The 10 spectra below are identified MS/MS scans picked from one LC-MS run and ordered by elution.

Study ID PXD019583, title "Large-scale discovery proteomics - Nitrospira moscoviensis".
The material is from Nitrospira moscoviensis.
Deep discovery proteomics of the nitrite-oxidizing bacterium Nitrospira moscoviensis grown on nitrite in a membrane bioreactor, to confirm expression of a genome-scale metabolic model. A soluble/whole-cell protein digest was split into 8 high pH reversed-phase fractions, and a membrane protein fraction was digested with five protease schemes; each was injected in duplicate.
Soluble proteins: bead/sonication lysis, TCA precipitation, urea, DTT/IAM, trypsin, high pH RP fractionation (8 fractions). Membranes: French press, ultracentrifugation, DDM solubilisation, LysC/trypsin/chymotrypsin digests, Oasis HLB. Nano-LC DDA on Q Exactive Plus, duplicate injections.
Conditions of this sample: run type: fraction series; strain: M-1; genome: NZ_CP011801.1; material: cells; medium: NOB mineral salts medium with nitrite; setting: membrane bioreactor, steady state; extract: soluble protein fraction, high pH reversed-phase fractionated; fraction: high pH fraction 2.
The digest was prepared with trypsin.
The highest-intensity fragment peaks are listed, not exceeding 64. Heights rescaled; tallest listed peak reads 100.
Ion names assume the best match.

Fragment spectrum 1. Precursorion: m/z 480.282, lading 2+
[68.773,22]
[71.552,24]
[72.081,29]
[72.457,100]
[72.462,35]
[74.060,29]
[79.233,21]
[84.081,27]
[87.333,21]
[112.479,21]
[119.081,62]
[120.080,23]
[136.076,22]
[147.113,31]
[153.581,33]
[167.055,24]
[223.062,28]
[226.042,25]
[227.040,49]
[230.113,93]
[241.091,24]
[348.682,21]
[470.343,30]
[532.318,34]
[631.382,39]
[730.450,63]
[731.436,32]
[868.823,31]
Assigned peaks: 532.318 is y5 | 631.382 is y6 +V | 730.450 is y7 +V | 230.113 is b2 +TQ | 74.060 is a1 | 72.081 is immonium V | 84.081 is immonium K-NH3
Possible identities:
#1 TQVVGATKR	0.90

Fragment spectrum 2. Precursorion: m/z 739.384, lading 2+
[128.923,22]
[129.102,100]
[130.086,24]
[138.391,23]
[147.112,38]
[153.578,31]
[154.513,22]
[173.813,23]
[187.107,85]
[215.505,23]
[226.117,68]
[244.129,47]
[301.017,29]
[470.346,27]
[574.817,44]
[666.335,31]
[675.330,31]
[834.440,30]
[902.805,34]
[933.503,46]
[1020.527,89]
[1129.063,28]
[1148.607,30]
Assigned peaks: 147.112 is y1 +K | 834.440 is y7 | 933.503 is y8 +V | 1020.527 is y9 +S | 574.817 is y10²⁺ +K | 666.335 is b12²⁺ | 129.102 is y1-H2O | 130.086 is y1-NH3 | 187.107 is a2 | 244.129 is internal DK
Possible identities:
#1 DVDKSVYRPEAAK	0.90

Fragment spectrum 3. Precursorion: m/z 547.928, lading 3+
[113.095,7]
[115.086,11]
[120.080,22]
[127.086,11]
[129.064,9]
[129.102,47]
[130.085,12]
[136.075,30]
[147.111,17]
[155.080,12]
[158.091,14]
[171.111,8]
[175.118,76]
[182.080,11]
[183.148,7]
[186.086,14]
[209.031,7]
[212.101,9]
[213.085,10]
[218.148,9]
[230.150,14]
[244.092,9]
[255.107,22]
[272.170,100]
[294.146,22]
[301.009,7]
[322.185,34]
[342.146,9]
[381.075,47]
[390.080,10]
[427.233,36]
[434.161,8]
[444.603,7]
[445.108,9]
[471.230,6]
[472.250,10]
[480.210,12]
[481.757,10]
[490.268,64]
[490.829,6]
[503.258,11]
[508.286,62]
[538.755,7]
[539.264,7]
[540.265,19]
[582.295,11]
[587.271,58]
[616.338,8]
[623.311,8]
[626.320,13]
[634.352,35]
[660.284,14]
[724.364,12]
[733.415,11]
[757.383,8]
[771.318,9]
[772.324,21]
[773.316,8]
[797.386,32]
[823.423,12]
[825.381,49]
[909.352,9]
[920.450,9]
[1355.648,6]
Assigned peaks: 147.111 is y1 +K | 294.146 is y2 +M[Oxidation] | 480.210 is y4 +AD | 909.352 is y8 | 634.352 is b5 | 733.415 is b6 +V | 129.102 is y1-H2O | 130.085 is y1-NH3 | 230.150 is y2-CH4SO | 120.080 is b2-H2O²⁺ | 503.258 is b4-H2O | 616.338 is b5-H2O | 136.075 is immonium Y
Possible identities:
#1 KQYTLVGQDEADM[Oxidation]K	0.90
Likely also present: DRVTDIGYR/2 at m/z 547.78, with 175.118 is y1 | 472.250 is b4 | 508.286 is y4 | 587.271 is b5 | 623.311 is y5 | 757.383 is b7 | 823.423 is y7

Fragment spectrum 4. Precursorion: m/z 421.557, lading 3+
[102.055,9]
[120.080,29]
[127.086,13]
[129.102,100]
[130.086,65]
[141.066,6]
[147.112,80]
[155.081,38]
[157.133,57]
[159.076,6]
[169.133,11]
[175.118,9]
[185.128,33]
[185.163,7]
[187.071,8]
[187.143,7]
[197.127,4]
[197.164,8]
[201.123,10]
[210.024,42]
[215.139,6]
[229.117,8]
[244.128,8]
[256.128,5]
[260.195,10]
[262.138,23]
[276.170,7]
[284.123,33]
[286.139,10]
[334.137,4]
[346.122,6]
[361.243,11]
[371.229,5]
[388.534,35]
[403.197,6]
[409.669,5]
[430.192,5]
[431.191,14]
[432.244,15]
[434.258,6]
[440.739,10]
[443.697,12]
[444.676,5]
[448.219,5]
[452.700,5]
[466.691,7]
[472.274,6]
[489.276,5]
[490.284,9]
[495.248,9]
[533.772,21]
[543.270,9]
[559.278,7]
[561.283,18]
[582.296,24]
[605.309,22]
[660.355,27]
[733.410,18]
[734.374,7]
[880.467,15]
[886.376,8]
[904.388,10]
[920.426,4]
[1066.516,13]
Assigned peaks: 147.112 is y1 +K | 260.195 is y2 +I | 361.243 is y3 +T | 490.284 is y4 +E | 605.309 is y5 +D | 733.410 is y6 +K | 880.467 is y7 +F | 440.739 is y7²⁺ | 533.772 is y9²⁺ +GE | 582.296 is y10²⁺ +P | 388.534 is y10³⁺ | 197.127 is b2 +VP | 129.102 is y1-H2O | 130.086 is y1-NH3 | 472.274 is y4-H2O | 169.133 is a2 | 284.123 is internal PGE | 334.137 is internal GEF | 346.122 is internal DET | 431.191 is internal PGEF | 102.055 is immonium E | 120.080 is immonium F
Possible identities:
#1 VPGEFKDETIK	0.99

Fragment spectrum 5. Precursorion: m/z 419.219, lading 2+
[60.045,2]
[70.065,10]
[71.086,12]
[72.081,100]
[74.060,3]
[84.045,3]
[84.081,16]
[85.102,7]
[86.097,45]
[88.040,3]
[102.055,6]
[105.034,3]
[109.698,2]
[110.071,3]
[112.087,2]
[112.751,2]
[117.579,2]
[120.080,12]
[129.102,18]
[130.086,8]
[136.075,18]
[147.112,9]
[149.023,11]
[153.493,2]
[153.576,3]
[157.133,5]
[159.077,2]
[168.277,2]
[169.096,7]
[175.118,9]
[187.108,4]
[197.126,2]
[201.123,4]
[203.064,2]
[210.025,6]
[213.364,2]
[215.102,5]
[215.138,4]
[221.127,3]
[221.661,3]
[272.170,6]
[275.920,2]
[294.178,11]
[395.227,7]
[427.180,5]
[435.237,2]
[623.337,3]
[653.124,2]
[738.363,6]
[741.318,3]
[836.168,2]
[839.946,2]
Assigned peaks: 147.112 is y1 +K | 294.178 is y2 +F | 395.227 is y3 +T | 623.337 is y5 +DL | 738.363 is y6 +D | 215.102 is b2 +VD | 129.102 is y1-H2O | 130.086 is y1-NH3 | 187.108 is a2 | 197.126 is internal LT-H2O | 215.138 is internal LT | 72.081 is immonium V | 74.060 is immonium T | 84.081 is immonium K-NH3 | 86.097 is immonium L/I | 88.040 is immonium D | 120.080 is immonium F
Possible identities:
#1 VDDLTFK	0.98

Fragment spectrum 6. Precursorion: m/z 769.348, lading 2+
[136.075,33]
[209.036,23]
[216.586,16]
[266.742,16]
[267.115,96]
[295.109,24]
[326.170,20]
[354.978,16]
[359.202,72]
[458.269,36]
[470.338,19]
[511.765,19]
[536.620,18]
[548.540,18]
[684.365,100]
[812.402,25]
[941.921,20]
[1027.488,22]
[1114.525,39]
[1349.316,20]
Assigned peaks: 359.202 is y3 +PSR | 458.269 is y4 +V | 684.365 is y6 +PE | 295.109 is b2 +MY | 267.115 is a2 | 326.170 is internal PEV | 136.075 is immonium Y
Possible identities:
#1 MYESSQQPEVPSR	0.90

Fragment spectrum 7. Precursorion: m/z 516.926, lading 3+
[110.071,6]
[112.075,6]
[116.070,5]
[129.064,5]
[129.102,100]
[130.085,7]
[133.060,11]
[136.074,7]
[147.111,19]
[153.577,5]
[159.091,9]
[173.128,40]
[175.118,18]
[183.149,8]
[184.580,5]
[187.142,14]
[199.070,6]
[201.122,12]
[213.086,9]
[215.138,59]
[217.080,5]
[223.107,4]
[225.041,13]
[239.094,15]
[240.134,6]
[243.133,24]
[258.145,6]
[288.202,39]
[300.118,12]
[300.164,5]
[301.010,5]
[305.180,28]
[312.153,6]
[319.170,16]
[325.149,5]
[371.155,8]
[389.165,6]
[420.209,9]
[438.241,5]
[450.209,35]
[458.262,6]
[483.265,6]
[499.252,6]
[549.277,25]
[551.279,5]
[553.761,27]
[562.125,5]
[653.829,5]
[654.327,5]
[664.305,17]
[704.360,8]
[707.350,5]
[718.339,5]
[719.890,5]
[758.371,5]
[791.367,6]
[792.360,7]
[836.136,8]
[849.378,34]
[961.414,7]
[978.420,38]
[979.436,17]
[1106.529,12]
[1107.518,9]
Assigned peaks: 175.118 is y1 +R | 319.170 is y3 +GS | 450.209 is y4 +M | 549.277 is y5 +V | 664.305 is y6 +D | 792.360 is y7 +Q | 849.378 is y8 +G | 978.420 is y9 +E | 1106.529 is y10 +K | 553.761 is y10²⁺ | 718.339 is y13²⁺ +ESI | 243.133 is b2 +IE | 312.153 is b3-H2O | 215.138 is a2
Possible identities:
#1 IESIKEGQDVMGSR	0.99

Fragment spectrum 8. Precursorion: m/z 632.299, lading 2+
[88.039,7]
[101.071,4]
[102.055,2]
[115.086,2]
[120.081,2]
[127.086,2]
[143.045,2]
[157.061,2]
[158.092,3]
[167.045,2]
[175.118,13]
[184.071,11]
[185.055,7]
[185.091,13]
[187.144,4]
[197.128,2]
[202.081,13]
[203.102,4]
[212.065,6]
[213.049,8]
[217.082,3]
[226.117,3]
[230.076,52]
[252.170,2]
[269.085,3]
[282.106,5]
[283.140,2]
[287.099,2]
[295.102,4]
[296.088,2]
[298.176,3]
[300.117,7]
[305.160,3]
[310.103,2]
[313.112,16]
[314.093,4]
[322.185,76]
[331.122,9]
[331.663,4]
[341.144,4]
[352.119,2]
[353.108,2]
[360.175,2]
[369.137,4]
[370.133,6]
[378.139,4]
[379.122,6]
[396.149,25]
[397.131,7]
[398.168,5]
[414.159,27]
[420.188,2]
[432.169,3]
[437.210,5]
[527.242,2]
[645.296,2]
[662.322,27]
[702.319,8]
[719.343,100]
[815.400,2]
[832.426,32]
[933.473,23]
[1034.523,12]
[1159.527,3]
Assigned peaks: 175.118 is y1 +R | 322.185 is y2 +F | 437.210 is y3 +D | 662.322 is y5 +PQ | 331.663 is y5²⁺ | 719.343 is y6 +G | 360.175 is y6²⁺ | 832.426 is y7 +I | 933.473 is y8 +T | 1034.523 is y9 +T | 230.076 is b2 +ND | 331.122 is b3 +T | 432.169 is b4 +T | 158.092 is y1-NH3 | 305.160 is y2-NH3 | 420.188 is y3-NH3 | 645.296 is y5-NH3 | 702.319 is y6-NH3 | 815.400 is y7-NH3 | 212.065 is b2-H2O | 213.049 is b2-NH3 | 313.112 is b3-H2O | 314.093 is b3-NH3 | 414.159 is b4-H2O | 527.242 is b5-H2O | 202.081 is a2 | 185.091 is internal TT-H2O | 203.102 is internal TT | 217.082 is internal DT | 226.117 is internal PQ | 283.140 is internal GPQ | 341.144 is internal PQD | 398.168 is internal GPQD | 88.039 is immonium D | 101.071 is immonium Q | 120.081 is immonium F
Possible identities:
#1 NDTTIGPQDFR	0.99

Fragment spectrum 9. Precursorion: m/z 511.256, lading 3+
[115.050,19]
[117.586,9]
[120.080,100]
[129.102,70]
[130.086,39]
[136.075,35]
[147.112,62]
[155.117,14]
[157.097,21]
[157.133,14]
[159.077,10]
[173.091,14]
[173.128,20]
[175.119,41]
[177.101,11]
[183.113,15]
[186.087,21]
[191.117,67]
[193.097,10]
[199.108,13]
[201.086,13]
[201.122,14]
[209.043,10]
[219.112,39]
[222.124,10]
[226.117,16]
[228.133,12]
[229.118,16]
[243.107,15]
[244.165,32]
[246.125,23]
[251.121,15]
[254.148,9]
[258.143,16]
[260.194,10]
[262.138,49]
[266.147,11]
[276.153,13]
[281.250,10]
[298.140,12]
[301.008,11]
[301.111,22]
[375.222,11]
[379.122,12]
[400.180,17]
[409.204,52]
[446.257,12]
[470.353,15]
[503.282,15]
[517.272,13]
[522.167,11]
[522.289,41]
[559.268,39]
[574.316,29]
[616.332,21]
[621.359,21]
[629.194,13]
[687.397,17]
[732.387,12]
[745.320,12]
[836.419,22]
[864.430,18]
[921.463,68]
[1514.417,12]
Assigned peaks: 147.112 is y1 +K | 276.153 is y2 +E | 375.222 is y3 +V | 446.257 is y4 +A | 503.282 is y5 +G | 574.316 is y6 +A | 687.397 is y7 +L | 129.102 is y1-H2O | 130.086 is y1-NH3 | 159.077 is a2 | 258.143 is a3
Possible identities:
#1 ADVQGSSEALAGAVEK	0.90
Likely also present: VGDQVLFDK/2 at m/z 510.77, with 157.097 is b2 | 262.138 is y2 | 400.180 is b4 | 409.204 is y3 | 522.289 is y4 | 621.359 is y5 | 921.463 is y8

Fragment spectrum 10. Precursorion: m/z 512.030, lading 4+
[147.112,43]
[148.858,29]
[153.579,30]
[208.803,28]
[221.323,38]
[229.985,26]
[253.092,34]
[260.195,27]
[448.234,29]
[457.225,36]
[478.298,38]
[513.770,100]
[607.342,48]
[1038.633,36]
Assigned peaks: 147.112 is y1 +K | 260.195 is y2 +L | 478.298 is y4 +FA | 607.342 is y5 +E | 253.092 is b2 +HD
Possible identities:
#1 HDAGDKLGFLIATVEFALK	0.90